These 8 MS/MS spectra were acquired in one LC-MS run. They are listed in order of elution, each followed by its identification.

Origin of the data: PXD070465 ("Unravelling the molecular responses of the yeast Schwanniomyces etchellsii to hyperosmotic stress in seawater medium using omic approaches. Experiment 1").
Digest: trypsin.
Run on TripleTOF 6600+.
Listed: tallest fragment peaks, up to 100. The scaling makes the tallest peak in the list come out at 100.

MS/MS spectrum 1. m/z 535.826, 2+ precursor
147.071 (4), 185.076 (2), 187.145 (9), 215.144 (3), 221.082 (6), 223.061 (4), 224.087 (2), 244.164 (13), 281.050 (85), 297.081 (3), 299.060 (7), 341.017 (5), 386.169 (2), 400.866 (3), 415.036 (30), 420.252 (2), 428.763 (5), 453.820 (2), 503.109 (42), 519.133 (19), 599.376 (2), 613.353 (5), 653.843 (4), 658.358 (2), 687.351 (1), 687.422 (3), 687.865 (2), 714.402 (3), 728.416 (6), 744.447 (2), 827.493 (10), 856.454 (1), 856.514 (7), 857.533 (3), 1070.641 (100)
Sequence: TLKEEILPK (0.90)
Molecular formula: C49H87N11O15 | Calculated monoisotopic mass: 1069.6383 Da | Observed mass: 1069.637 Da | Residues whose order the peaks leave open: T1-L2, E5-I6, P8-K9
Peaks accounted for: a2 = 187.15 | y2 = 244.16 | y7-NH3²⁺ = 420.25 | y7²⁺ = 428.76 | y5 = 599.38 | b6 = 714.40 | y6 = 728.42 | b7 = 827.49 | y7 = 856.51 | prec = 1070.64

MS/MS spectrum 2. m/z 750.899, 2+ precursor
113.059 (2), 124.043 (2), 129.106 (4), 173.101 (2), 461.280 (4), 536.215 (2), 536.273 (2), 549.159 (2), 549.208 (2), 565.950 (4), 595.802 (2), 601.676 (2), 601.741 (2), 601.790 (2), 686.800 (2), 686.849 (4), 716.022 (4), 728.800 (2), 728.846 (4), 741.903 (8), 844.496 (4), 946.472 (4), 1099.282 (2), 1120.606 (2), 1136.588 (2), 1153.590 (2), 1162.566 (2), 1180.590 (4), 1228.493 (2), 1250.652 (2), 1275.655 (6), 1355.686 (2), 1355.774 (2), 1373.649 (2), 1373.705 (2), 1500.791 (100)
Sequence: KPISEIENEINSK (0.99)
Molecular formula: C64H109N17O24 | Calculated monoisotopic mass: 1499.7831 Da | Observed mass: 1499.783 Da | Residues whose order the peaks leave open: S4-E5, I6-E9, N11-K13
Peaks accounted for: y4 = 461.28 | y12²⁺ = 686.85 | prec-H2O²⁺ = 741.90 | y8 = 946.47 | b10-NH3 = 1136.59 | b10 = 1153.59 | y10 = 1162.57 | y11 = 1275.66 | y12-NH3 = 1355.69 | prec = 1500.79

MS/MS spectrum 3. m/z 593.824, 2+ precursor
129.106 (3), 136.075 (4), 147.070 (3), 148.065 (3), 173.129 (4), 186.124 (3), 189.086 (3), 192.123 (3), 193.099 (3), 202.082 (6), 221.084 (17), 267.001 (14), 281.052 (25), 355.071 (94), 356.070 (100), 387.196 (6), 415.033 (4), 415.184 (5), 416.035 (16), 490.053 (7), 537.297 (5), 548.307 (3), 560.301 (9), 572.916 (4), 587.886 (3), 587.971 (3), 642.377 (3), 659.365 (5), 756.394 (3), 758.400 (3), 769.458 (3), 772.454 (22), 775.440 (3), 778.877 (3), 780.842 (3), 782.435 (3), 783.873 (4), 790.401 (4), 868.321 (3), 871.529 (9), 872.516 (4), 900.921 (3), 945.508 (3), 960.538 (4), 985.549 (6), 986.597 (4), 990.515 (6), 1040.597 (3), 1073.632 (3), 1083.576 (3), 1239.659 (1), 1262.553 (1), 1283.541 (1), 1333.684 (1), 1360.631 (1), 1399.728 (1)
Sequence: NSNVIVNLDAK (0.90)
Molecular formula: C50H87N15O18 | Calculated monoisotopic mass: 1185.6354 Da | Observed mass: 1185.633 Da | Residues whose order the peaks leave open: N1-S2, N7-K11
Peaks accounted for: b2 = 202.08 | y5 = 560.30 | y6 = 659.37 | y7 = 772.45 | y8 = 871.53 | y9 = 985.55

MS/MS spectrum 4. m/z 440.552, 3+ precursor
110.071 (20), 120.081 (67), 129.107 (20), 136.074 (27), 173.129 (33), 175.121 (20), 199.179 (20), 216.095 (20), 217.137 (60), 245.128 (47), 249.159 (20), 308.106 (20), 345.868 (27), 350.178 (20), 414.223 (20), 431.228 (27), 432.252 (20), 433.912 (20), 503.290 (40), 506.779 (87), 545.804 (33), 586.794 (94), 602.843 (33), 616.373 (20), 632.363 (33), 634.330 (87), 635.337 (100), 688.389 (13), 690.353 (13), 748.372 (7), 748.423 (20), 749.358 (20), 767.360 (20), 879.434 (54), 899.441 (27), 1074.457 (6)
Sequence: FC[+57.0215]LSLHNDSVK (0.95)
Molecular formula: C57H90N16O18S | Calculated monoisotopic mass: 1318.6340 Da | Observed mass: 1318.634 Da | Residues whose order the peaks leave open: S4-L5, H6-S9, V10-K11
Peaks accounted for: H immonium = 110.07 | F immonium = 120.08 | b2 = 308.11 | y6²⁺ = 350.18 | y9²⁺ = 506.78 | y10²⁺ = 586.79 | y8 = 899.44 | b9 = 1074.46

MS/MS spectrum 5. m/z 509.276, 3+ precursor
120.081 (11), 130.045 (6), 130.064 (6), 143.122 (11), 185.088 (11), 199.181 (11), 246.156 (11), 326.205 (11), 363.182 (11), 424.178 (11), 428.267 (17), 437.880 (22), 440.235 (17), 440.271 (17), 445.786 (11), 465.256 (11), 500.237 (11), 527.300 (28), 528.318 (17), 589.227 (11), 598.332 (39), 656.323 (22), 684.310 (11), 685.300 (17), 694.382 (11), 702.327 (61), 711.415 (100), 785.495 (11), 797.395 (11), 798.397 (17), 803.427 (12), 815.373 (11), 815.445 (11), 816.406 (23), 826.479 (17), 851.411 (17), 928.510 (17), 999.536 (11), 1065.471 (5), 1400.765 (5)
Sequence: VAGC[+57.0215]SNIIIASPPAR (0.90)
Molecular formula: C65H112N20O20S | Calculated monoisotopic mass: 1524.8082 Da | Observed mass: 1524.806 Da | Residues whose order the peaks leave open: V1-I7, S11-P13, A14-R15
Peaks accounted for: y2 = 246.16 | y5 = 527.30 | y6 = 598.33 | b7-H2O = 684.31 | b7-NH3 = 685.30 | y7-NH3 = 694.38 | b7 = 702.33 | y7 = 711.42 | b8-H2O = 797.40 | b8-NH3 = 798.40 | b9 = 928.51 | b10 = 999.54

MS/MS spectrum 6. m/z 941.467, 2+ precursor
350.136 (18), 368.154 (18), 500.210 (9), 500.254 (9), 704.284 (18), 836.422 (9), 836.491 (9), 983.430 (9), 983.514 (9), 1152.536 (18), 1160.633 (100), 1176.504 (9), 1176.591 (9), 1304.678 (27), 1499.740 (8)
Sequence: AYDLDGSPYGIPELMIK (0.90)
Molecular formula: C86H132N18O27S | Calculated monoisotopic mass: 1880.9230 Da | Observed mass: 1880.919 Da | Residues whose order the peaks leave open: A1-D3, L4-D5, G6-S7, P8-I11, P12-K17
Peaks accounted for: b3 = 350.14 | b7-H2O = 704.28 | b11 = 1152.54 | y10 = 1160.63 | y12 = 1304.68

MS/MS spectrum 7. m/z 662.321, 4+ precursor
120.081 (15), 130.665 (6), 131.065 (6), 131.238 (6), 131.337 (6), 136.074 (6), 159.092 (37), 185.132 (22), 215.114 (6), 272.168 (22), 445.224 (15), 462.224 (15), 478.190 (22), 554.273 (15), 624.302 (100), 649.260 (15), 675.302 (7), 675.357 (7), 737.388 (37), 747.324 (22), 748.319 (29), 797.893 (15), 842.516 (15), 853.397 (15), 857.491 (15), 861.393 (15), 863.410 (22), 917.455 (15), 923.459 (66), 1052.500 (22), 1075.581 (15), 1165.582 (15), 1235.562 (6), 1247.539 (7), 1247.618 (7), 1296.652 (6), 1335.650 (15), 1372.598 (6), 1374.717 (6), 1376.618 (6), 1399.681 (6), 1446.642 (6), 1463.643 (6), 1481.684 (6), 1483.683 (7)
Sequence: TGTEMEVIKEESFLEWLAENYK (0.90)
Molecular formula: C119H180N26O40S | Calculated monoisotopic mass: 2645.2571 Da | Observed mass: 2645.255 Da | Residues whose order the peaks leave open: T1-E6, K9-E11, S12-F13, A18-K22
Peaks accounted for: F immonium = 120.08 | Y immonium = 136.07 | W immonium = 159.09 | y5 = 624.30 | b6 = 649.26 | y6 = 737.39 | b7 = 748.32 | b14²⁺ = 797.89 | b15-H2O²⁺ = 853.40 | b8 = 861.39 | y7 = 923.46 | y8 = 1052.50 | y9 = 1165.58 | y11 = 1399.68 | b13-H2O = 1463.64 | b13 = 1481.68

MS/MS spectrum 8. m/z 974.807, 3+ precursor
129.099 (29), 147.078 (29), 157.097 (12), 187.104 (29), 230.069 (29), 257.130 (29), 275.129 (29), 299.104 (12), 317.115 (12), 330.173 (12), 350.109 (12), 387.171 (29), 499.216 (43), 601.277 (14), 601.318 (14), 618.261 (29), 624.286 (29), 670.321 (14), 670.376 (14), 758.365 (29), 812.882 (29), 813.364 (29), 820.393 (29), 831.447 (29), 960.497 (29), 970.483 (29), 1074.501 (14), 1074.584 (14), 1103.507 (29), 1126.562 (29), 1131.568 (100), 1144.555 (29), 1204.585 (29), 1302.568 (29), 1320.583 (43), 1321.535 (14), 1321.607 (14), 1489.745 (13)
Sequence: DNSSLTETLETELSSALGNETKLDVQQ (0.90)
Molecular formula: C120H200N32O52 | Calculated monoisotopic mass: 2921.3989 Da | Observed mass: 2921.399 Da | Residues whose order the peaks leave open: D1-S3, S4-T6, E7-E12, S14-L17, G18-N19, T21-Q26
Peaks accounted for: y1 = 147.08 | b3-H2O = 299.10 | b3 = 317.12 | b5-H2O = 499.22 | b6 = 618.26 | y7 = 831.45 | y8 = 960.50 | y10 = 1131.57 | y21-NH3²⁺ = 1144.56 | b12-H2O = 1302.57 | b12 = 1320.58 | y14 = 1489.75